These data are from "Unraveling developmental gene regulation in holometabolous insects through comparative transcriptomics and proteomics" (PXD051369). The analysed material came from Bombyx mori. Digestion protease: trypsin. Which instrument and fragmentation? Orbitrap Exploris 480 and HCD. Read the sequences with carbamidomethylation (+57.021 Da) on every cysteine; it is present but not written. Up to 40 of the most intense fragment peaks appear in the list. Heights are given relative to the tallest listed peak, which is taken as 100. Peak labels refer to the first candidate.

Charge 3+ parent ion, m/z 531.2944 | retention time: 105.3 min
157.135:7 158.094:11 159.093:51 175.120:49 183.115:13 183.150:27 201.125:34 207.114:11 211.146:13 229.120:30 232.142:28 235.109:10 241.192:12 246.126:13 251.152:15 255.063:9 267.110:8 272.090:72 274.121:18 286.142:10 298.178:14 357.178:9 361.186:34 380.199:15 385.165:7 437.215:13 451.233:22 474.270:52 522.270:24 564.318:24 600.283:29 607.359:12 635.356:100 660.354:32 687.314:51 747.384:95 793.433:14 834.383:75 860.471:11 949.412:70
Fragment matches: y1 +R 175.120 | y2 +G 232.142 | y3 +E 361.186 | y4 +L 474.270 | y5 +W 660.354 | y6 +S 747.384 | y7 +I 860.471 | b2 +IH 251.152 | b3 +E 380.199 | b4 +A 451.233 | b5 +L 564.318 | b6 +A 635.356 | y1-17 158.094 | a6 607.359 | internal IS-18 183.115 | internal PI-28 183.150 | internal IS 201.125 | internal PI 211.146 | internal SW-28 246.126 | internal HE 267.110 | internal SW 274.121 | internal PIS 298.178 | immonium W 159.093
Best candidate: IHEALAPISWLEGR (0.99)
Chemical formula: C73H114N20O20; Precursor mass error: +6.0 ppm; Matched intensity: 60%; Cleavages seen: 12 of 13; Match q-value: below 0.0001; From protein: THAP4-like heme-binding domain-containing protein (101735771, A0A8R2AVG6); Neutral mass: 1590.861 Da
Likely co-fragmented peptide: IDFSYFDR (2+, m/z 531.75): b2 229.120 | y3 437.215 | y4 600.283 | y5 687.314 | y6 834.383 | y7 949.412